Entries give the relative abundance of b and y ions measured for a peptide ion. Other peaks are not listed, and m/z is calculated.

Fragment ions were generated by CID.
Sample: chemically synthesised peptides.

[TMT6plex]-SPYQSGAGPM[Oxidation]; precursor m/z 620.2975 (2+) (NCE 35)
(263.106, 42) y2;
(317.202, 6) b1;
(320.127, 58) y3;
(391.165, 9) y4;
(448.186, 16) y5;
(535.218, 40) y6;
(577.318, 21) b3;
(663.277, 6) y7;
(705.377, 24) b4;
(792.409, 16) b5;
(849.430, 12) b6;
(920.468, 100) b7;
(923.393, 10) y9;
(977.489, 70) b8;
(1074.542, 9) b9

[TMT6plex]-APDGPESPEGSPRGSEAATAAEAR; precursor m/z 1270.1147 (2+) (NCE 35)
(513.287, 5) b3;
(715.853, 2) y15^2;
(760.395, 3) y8;
(796.404, 2) b6;
(872.416, 10) y18^2;
(936.938, 1) y19^2;
(985.464, 1) y20^2;
(1013.975, 100) y21^2;
(1033.491, 2) y11;
(1109.531, 5) b9;
(1120.015, 3) y23^2;
(1147.540, 1) b22^2;
(1183.059, 2) b23^2;
(1253.585, 2) b11;
(1286.645, 2) y13;
(1430.698, 5) y15;
(1506.739, 1) b13;
(1743.826, 3) y18;
(1779.835, 2) b16

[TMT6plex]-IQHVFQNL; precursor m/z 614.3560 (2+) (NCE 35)
(246.145, 2) y2;
(343.254, 3) b1;
(354.224, 9) b4^2;
(374.203, 3) y3;
(427.758, 6) b5^2;
(443.233, 2) y7^2;
(471.313, 6) b2;
(491.787, 29) b6^2;
(521.272, 10) y4;
(548.809, 100) b7^2;
(608.372, 8) b3;
(707.440, 33) b4;
(757.399, 3) y6;
(854.509, 20) b5;
(885.458, 2) y7;
(982.567, 6) b6

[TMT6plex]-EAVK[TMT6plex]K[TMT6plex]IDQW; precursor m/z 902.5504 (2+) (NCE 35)
(359.213, 2) b1;
(430.250, 1) b2;
(529.318, 1) b3;
(622.421, 5) b5^2;
(678.963, 6) b6^2;
(687.929, 3) y7^2;
(723.448, 5) y8^2;
(736.476, 100) b7^2;
(800.505, 12) b8^2;
(886.576, 2) b4;
(918.525, 1) y5;
(1275.782, 2) y6;
(1445.888, 2) y8

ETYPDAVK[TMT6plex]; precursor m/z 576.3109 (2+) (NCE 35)
(231.098, 1) b2;
(376.276, 100) y1;
(379.734, 52) y5^2;
(394.161, 6) b3;
(461.266, 27) y6^2;
(475.344, 25) y2;
(491.214, 3) b4;
(511.790, 9) y7^2;
(546.381, 11) y3;
(606.241, 3) b5;
(661.408, 3) y4;
(677.278, 8) b6;
(758.461, 73) y5;
(776.346, 14) b7;
(921.524, 3) y6

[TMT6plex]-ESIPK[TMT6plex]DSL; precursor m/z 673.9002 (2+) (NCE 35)
(359.213, 6) b1;
(446.245, 11) b2;
(507.323, 6) b5^2;
(559.329, 14) b3;
(564.837, 100) b6^2;
(608.353, 8) b7^2;
(656.382, 13) b4;
(691.419, 1) y4;
(788.472, 28) y5;
(901.556, 3) y6;
(988.588, 7) y7

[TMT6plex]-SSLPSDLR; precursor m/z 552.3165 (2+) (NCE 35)
(175.119, 5) y1;
(288.203, 87) y2;
(317.202, 2) b1;
(404.234, 2) b2;
(517.318, 11) b3;
(587.315, 2) y5;
(701.403, 1) b5;
(787.431, 2) y7;
(816.430, 100) b6;
(929.514, 3) b7

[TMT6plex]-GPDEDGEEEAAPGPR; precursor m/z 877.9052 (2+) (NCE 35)
(272.172, 1) y2;
(287.192, 5) b1;
(384.244, 1) b2;
(426.246, 15) y4;
(497.283, 6) y5;
(499.271, 73) b3;
(568.320, 33) y6;
(628.314, 12) b4;
(697.363, 20) y7;
(734.813, 3) y14^2;
(743.341, 99) b5;
(800.362, 5) b6;
(826.405, 18) y8;
(929.405, 14) b7;
(955.448, 2) y9;
(1012.469, 100) y10;
(1058.448, 16) b8;
(1127.496, 14) y11;
(1187.490, 25) b9;
(1256.539, 65) y12;
(1258.527, 19) b10;
(1329.564, 37) b11;
(1371.566, 1) y13;
(1468.619, 10) y14;
(1483.639, 3) b13;
(1580.691, 4) b14